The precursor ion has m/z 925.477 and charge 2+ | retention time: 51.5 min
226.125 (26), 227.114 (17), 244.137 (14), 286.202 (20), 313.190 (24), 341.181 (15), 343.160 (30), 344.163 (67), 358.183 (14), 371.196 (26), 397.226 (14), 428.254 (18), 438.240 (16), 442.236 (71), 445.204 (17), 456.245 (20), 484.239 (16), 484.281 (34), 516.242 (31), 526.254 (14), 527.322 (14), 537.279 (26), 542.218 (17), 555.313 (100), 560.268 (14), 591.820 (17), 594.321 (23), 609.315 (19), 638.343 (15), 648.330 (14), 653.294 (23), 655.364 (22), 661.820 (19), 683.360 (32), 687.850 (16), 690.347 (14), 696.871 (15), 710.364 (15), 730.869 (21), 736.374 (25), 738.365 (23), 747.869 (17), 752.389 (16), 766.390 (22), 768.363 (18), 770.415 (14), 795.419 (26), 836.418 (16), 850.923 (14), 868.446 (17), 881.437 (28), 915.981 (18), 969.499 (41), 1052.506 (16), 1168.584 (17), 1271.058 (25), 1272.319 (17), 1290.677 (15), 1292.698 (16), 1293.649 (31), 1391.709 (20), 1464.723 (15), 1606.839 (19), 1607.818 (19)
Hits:
#1 AAVEALQSQALHATSQQP (0.99)
Monoisotopic mass: 1848.9330 Da | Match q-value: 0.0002 | From protein: Septin-8 (SEPTIN8, Q92599) | Position in protein: 403-420 | Observed mass: 1848.939 Da | Peptide ends: one end was not made by the enzyme
Identified fragments: 560.268 y5, 768.363 y7, 881.437 y8, 648.330 y12++, 371.196 b4, 442.236 b5, 555.313 b6, 683.360 b7, 770.415 b8, 969.499 b10, 1290.677 b13, 1391.709 b14, 1606.839 b16, 752.389 b8-H2O, 687.850 b14-NH3++, 730.869 b15-H2O++, 527.322 a6, 445.204 internal TSQQ

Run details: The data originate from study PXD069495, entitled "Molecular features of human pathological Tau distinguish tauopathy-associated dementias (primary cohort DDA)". Biological source: Homo sapiens. Digestion of the proteins employed trypsin. Instrument | timsTOF Pro.